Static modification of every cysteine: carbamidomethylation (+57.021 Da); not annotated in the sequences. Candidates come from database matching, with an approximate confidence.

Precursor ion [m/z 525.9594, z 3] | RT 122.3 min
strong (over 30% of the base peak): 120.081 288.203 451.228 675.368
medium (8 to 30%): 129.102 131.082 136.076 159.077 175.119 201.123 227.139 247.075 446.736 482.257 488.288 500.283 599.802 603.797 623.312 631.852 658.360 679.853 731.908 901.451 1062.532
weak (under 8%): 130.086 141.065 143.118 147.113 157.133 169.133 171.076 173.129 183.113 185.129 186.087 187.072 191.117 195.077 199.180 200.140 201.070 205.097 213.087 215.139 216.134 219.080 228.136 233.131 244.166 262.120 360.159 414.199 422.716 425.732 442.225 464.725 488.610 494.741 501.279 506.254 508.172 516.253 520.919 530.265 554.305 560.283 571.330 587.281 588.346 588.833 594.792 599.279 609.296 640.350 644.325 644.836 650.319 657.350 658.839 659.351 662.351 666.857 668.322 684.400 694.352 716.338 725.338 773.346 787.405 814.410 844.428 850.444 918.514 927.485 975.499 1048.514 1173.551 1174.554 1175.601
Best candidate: [Acetyl]-AISSTRPHALPDLR, 99%
Elemental formula: C68H114N22O21
Theoretical neutral mass: 1574.8529 Da
Precursor error: +2.2 ppm
Intensity explained: 31%
Backbone bonds with an ion: 9 of 13
Observed mass: 1574.856 Da
Residues the ladder does not order: S4-R6, P7-H8, P11-D12
Peak annotations: 175.119 y(1), 227.139 b(2), 288.203 y(2), 446.736 b(8)++, 482.257 b(9)++, 500.283 y(4), 631.852 y(11)++, 644.836 b(12)++, 666.857 y(12)-NH3++, 675.368 y(12)++, 684.400 y(6), 731.908 y(13)++, 918.514 y(8)

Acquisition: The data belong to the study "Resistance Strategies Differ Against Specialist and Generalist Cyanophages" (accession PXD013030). Experimental condition: organism: Synechococcus; treatment: cyanophage infection. Digestion was done with trypsin. How were the spectra acquired? On Q Exactive, using HCD.